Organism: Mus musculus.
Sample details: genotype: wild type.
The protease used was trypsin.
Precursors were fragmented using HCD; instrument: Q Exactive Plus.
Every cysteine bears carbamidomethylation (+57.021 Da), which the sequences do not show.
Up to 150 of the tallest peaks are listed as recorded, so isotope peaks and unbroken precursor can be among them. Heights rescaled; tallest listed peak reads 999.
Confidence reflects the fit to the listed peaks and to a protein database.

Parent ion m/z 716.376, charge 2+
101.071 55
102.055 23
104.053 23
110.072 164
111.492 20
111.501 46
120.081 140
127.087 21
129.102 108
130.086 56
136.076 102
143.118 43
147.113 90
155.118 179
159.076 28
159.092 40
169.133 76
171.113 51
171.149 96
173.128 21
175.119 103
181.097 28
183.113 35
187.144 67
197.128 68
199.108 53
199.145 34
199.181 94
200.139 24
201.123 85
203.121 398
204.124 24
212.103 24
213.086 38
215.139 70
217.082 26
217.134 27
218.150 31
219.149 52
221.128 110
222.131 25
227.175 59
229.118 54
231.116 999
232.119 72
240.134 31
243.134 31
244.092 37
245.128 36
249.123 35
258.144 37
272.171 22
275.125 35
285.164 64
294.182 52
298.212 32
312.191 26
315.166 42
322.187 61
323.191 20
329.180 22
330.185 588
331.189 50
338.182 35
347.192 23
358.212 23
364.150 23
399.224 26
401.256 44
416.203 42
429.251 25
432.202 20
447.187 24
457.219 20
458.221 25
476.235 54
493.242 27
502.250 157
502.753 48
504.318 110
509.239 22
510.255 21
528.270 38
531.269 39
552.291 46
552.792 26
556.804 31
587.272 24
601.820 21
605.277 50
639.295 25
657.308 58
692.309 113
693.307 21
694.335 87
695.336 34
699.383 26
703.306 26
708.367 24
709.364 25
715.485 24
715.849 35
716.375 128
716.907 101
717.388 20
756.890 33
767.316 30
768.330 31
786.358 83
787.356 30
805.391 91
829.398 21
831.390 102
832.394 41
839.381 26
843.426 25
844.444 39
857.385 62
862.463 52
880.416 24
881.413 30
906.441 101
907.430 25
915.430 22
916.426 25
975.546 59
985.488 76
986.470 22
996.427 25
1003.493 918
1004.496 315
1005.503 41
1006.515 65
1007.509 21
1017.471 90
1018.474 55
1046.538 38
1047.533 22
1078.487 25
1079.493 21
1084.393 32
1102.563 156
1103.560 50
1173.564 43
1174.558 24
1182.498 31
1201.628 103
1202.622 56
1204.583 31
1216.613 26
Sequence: VMVVPTLSEEEAK
Probability correct: 0.99
Modified residues: none
Formula: C62H106N14O22S
Matched intensity: 59%
Backbone bonds with an ion: 11 of 12
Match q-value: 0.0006
Protein: Peroxiredoxin-6 (Prdx6, O08709)
Taxon: Mus musculus
Neutral mass: 1430.737 Da
Order not fixed by the main ion series: V1-M2
Annotated peaks: b2 231.116, y9 1003.493, b3 330.185, a2 203.121, y9 13C 1004.496, y9(2+) 502.250, y10 1102.563, parent(2+) 716.375, y6 692.309, y1-H2O 129.102, y11 1201.628, y8 906.441, int(VV-CO) 171.149, y7 805.391, y1 147.113, y2-NH3 201.123, int(VP-CO) 169.133, y9-H2O 985.488, b2 13C 232.119, int(TL) 215.139, int(VP) 197.128, int(TL-CO) 187.144, int(PTLSEE) 657.308, y11 13C 1202.622, y1-NH3 130.086, y4 476.235, int(PT) 199.108, int(PTL-H2O) 294.182, int(PT-CO) 171.113, y10 13C 1103.560, b3 13C 331.189, y5 605.277, y9(2+) 13C 502.753, a4 401.256, y9 13C2 1005.503, int(VV) 199.145, y2 218.150, int(PT-H2O) 181.097, y9-H2O(2+) 493.242, int(PTL) 312.191, int(PTLS) 399.224, int(SE) 217.082, y4-H2O 458.221, b4 429.251, a2 13C 204.124, y2-H2O 200.139, y5-H2O 587.272, imm. E 102.055, imm. M 104.053, y3 347.192, y9-NH3 986.470, y3-H2O 329.180, y6 13C 693.307